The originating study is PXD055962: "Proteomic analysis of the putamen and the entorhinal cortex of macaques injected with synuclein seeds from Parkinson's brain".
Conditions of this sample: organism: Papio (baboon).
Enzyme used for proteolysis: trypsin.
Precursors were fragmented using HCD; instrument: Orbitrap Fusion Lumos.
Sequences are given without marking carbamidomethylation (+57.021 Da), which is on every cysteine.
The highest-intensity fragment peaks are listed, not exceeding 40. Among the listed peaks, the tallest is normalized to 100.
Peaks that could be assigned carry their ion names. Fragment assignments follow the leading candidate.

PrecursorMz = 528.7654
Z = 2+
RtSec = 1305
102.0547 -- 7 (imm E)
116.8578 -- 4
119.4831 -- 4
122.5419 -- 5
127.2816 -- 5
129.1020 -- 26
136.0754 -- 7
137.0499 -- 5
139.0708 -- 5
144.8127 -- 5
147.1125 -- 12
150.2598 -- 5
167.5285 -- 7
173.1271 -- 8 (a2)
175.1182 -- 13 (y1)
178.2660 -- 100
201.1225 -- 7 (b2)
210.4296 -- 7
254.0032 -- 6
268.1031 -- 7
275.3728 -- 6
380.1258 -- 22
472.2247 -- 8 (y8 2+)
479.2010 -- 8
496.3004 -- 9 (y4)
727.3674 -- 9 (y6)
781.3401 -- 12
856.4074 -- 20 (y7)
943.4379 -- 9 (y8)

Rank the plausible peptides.
LSEACAHLR
Estimated probability: 99%